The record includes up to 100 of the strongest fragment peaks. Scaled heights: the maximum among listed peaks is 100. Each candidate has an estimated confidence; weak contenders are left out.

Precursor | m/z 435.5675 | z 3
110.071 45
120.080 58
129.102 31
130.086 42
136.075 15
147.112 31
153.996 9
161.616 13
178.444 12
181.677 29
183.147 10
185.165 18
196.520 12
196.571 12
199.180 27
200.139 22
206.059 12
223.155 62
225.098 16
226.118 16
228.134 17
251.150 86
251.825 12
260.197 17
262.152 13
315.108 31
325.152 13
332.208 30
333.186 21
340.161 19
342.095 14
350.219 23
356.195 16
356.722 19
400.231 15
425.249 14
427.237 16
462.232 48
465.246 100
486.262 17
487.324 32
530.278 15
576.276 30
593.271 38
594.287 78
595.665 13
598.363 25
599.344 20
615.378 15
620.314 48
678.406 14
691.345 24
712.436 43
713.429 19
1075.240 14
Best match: LKEDILMEASR
P(correct): 99%
Lower-ranked matches: none
Mods: none | Elemental formula: C55H97N15O19S | Calculated mass: 1303.6806 Da | Mass error: +0.1 ppm | Bonds covered: 6 of 10 | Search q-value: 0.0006 | Neutral mass: 1303.681 Da | Residues whose order the peaks leave open: L1-D4, S10-R11
Identified fragments: 262.152 y2 | 333.186 y3 | 356.722 b6++ | 462.232 y4 | 486.262 b4 | 593.271 y5 | 599.344 b5 | 712.436 b6

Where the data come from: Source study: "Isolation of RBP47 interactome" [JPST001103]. This sample is of Arabidopsis thaliana origin. The study asks whether the stress granule protein TSN acts as a scaffold for stress granule composition in Arabidopsis. GFP-RBP47 protein complexes were immunoprecipitated from leaves of wild-type and tsn1 tsn2 double knockout plants under normal (23°C) or heat stress (39°C, 60 min) conditions. Free-GFP plants were the control, with two biological replicates. Conditions of this sample: material: leaf; extract: anti-GFP immunoprecipitate, on-bead tryptic digest. The protease used was trypsin. Acquisition instrument: LTQ Orbitrap.